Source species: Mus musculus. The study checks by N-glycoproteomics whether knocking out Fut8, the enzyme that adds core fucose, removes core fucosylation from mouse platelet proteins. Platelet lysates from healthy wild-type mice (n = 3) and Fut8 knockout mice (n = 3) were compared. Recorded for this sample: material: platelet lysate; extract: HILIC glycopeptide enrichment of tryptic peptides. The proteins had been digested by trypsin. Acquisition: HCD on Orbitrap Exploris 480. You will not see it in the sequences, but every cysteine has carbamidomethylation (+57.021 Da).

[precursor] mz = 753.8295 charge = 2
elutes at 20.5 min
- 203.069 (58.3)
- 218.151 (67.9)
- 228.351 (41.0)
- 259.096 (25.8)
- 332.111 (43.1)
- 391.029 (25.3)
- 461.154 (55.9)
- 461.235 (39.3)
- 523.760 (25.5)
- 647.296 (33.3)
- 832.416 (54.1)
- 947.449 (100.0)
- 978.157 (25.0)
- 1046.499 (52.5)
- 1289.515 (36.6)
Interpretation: SDEEVDGKADGADAK [0.99]
Theoretical neutral mass: 1505.6482 Da; Precursor mass error: -2.5 ppm; Matched intensity: 83%; Backbone bonds with an ion: 8 of 14; Taxon: Mus musculus; Cleavage: one end was not made by the enzyme; Order not shown by the fragments: S1-D2, G7-K8, A9-D10, G11-D13, A14-K15
Peak assignments: 947.449 [y10], 218.151 [y2], 203.069 [b2], 461.154 [b4], 832.416 [y9], 1046.499 [y11], 332.111 [b3], 461.235 [y5], 1289.515 [b13], 647.296 [y7], 523.760 [y11++]